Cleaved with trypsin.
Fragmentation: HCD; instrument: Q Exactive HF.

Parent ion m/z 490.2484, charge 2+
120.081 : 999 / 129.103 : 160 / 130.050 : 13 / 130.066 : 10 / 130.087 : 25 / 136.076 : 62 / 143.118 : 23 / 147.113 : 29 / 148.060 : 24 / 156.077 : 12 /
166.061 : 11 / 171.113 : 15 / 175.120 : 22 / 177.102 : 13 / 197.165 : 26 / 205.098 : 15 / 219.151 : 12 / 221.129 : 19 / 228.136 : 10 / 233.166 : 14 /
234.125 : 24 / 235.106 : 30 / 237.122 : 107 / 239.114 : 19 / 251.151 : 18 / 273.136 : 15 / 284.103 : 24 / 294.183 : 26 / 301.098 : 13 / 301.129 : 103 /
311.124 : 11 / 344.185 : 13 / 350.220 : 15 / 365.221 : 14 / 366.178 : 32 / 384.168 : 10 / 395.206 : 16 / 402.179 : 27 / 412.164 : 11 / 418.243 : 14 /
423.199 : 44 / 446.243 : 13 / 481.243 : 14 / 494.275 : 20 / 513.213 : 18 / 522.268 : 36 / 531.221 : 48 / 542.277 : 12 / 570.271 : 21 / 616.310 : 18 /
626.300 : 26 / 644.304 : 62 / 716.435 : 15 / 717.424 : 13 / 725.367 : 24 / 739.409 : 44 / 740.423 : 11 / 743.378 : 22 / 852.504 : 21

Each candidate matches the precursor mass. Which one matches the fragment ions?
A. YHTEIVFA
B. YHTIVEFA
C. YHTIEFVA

Choice A, YHTEIVFA.

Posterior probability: 95%
Fragment assignments:
ion	m/z
Imm-F	120.081
Imm-Y	136.076
y2	237.122
int(HT)	239.114
a2	273.136
b2	301.129
int(TEI)	344.185
b3-18	384.168
b3	402.179
parent-18^2	481.243
b4-18	513.213
b4	531.221
a5	616.310
b5-18	626.300
b5	644.304
b6-18	725.367
b6	743.378